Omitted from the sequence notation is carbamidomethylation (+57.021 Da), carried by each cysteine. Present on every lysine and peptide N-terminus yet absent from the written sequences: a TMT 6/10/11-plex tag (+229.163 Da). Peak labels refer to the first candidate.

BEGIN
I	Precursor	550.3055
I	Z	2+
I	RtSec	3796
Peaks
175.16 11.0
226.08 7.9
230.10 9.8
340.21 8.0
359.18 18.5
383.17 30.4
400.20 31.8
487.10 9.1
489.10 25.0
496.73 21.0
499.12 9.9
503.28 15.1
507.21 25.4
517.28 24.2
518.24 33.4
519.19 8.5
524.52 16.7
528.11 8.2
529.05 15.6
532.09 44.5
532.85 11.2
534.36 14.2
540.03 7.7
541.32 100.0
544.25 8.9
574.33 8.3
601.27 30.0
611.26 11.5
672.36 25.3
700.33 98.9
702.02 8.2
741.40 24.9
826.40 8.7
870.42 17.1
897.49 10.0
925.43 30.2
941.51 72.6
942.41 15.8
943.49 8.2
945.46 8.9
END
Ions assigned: 175.16 -> y1 | 400.20 -> y4 | 741.40 -> y7 | 359.18 -> b1 | 487.10 -> b2 | 601.27 -> b3 | 700.33 -> b4 | 925.43 -> b7 | 383.17 -> y4-NH3 | 672.36 -> a4 | 826.40 -> a6 | 897.49 -> a7 | 541.32 -> prec-H2O^2
Leading candidate: EQNVPGAR, 98%
Elemental formula: C43[13C]4H79N14[15N]O15
Monoisotopic mass: 1098.5985 Da
Precursor mass error: -1.8 ppm
Share of listed intensity explained: 48%
Bonds covered: 5 of 7
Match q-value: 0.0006
From protein: Sulfotransferase 1B1 (Sult1b1, P52847)
Protein positions: 83-90
Measured neutral mass: 1098.596 Da
Order taken from the database: P5-A7

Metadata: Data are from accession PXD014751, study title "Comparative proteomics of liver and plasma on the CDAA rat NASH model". The biological material was derived from Rattus norvegicus. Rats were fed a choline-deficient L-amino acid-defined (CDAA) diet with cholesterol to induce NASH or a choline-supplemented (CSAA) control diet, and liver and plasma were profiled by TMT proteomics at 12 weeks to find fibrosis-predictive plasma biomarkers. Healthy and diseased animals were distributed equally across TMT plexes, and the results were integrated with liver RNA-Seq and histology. Sample details: strain: Han Wistar (RjHan:WI); time: 12 weeks on diet; diet: CDAA and CSAA animals mixed in one TMT plex. Digested with trypsin. Fragment spectra were generated by CID and measured on Orbitrap Fusion Lumos. Low-resolution MS/MS; allow 0.5 m/z on fragment masses.